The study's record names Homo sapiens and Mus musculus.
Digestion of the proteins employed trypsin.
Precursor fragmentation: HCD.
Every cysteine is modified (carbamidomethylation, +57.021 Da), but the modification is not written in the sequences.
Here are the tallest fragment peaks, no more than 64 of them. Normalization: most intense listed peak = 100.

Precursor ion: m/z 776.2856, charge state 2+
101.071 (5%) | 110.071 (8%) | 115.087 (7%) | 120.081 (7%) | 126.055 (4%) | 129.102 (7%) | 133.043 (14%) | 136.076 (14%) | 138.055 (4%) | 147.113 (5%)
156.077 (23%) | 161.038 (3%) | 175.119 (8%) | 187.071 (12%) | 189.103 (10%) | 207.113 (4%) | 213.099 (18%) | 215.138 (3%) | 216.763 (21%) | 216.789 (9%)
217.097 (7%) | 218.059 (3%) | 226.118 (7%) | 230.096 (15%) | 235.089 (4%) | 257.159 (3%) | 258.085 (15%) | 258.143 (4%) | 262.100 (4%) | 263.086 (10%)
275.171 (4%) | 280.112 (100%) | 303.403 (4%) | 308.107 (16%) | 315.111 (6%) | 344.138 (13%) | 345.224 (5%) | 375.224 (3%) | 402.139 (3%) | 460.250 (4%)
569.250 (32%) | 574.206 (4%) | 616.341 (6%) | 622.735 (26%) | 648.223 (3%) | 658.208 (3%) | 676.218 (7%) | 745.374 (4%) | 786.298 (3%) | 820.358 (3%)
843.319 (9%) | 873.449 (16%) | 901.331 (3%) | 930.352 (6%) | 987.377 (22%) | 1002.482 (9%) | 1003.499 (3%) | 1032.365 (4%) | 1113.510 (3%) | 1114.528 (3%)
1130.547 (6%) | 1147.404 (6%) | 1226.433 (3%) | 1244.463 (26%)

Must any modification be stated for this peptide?
No, there is none to report.

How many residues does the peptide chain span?
It contains 14 residues.

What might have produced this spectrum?
CFPCGSGGCPQMGH
Assignment confidence: 0.99

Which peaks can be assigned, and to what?
156.08 y1
213.10 y2
344.14 y3
569.25 y5
786.30 y7
843.32 y8
930.35 y9
987.38 y10
1147.40 y11
574.21 y11^2
1244.46 y12
622.74 y12^2
308.11 b2
1226.43 y12-H2O
133.04 a1
280.11 a2
218.06 internal CG
226.12 internal PQ
315.11 internal PCG
101.07 immonium Q
110.07 immonium H
120.08 immonium F

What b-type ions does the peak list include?
b2.

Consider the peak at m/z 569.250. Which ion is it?
m/z 569.250 = y5; the last 5 residues (PQMGH), charge 1+.